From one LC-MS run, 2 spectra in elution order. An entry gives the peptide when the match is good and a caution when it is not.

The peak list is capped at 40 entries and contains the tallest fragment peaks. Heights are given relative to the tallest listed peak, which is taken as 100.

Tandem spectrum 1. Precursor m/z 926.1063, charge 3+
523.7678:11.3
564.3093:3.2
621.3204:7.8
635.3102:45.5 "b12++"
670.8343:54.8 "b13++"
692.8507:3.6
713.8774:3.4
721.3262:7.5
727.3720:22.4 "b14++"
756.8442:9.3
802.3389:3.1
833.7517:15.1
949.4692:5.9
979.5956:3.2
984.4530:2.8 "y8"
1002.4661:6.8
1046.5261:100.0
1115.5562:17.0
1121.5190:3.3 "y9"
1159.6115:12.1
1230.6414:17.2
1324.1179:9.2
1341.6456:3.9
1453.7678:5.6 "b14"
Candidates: {"VSDDAIQQANRAAIDSHLM[+15.9949]QM[+15.9949]SSQK": "60%", "anything else": "40%"}
Observed mass: 2775.297 Da

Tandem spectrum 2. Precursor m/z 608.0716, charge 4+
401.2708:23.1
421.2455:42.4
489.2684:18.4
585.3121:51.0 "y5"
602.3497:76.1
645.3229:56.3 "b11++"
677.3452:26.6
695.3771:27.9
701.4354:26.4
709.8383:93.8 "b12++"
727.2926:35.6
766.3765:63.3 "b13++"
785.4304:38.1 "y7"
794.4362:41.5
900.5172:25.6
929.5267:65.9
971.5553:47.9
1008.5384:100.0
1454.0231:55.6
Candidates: {"HGIIC[+57.0215]TEDLIHEILTVGPHFK": "90%"}
Organism: Arabidopsis thaliana; Observed mass: 2428.257 Da
Further peaks fit a co-eluting peptide: VPTPNVSVVDLVINVEK, charge 3, m/z 608.01; its peaks: y4 (489.2684), y5 (602.3497), b8 (794.4362), y8 (929.5267), b10 (1008.5384)

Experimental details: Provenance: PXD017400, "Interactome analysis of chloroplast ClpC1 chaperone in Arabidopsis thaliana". The specimen is from Arabidopsis thaliana. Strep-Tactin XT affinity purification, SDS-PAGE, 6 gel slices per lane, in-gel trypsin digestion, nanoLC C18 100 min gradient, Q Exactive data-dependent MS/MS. The protease here was trypsin. Recorded on Q Exactive.